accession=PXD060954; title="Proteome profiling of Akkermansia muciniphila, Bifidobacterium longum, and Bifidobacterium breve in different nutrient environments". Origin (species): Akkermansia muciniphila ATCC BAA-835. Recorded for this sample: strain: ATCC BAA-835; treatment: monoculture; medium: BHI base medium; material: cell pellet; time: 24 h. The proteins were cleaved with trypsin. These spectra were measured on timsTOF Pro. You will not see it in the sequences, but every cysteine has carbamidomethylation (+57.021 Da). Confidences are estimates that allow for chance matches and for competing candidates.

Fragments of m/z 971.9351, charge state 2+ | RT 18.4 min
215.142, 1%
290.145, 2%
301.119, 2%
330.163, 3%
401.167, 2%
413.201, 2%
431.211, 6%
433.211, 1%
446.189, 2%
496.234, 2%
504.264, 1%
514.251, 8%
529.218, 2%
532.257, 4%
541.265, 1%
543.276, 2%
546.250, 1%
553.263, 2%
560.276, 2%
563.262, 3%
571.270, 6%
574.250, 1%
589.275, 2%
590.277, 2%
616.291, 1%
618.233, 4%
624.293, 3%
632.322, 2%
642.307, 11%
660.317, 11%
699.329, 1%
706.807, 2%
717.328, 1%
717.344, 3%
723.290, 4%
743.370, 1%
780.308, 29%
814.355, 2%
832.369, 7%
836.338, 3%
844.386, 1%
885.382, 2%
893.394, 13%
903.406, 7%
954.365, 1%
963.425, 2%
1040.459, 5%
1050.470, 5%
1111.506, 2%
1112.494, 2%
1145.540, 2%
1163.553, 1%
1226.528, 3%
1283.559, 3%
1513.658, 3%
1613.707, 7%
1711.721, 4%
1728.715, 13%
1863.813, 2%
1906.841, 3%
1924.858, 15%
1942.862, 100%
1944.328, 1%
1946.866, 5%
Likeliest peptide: TIDTTGAGDAFLGCCLDR
Posterior probability: 99%
Modified residues: only the fixed ones
Elemental formula: C79H127N23O30S2
Calculated monoisotopic mass: 1941.8561 Da
Intensity explained: 79%
Protein match: PfkB domain protein (Amuc_0075, B2ULD1)
Measured neutral mass: 1941.856 Da
Fragment annotation: [(290.145, "y2"), (563.262, "y4"), (723.290, "y5"), (780.308, "y6"), (893.394, "y7"), (1040.459, "y8"), (1111.506, "y9"), (1226.528, "y10"), (1283.559, "y11"), (1613.707, "y15"), (1728.715, "y16"), (215.142, "b2"), (330.163, "b3"), (431.211, "b4"), (532.257, "b5"), (589.275, "b6"), (660.317, "b7"), (717.344, "b8"), (832.369, "b9"), (903.406, "b10"), (1050.470, "b11"), (1163.553, "b12"), (1711.721, "y16-NH3"), (413.201, "b4-H2O"), (514.251, "b5-H2O"), (571.270, "b6-H2O"), (642.307, "b7-H2O"), (699.329, "b8-H2O"), (814.355, "b9-H2O"), (885.382, "b10-H2O"), (1145.540, "b12-H2O"), (504.264, "a5"), (632.322, "a7"), (963.425, "precursor-NH3 2+"), (1942.862, "precursor")]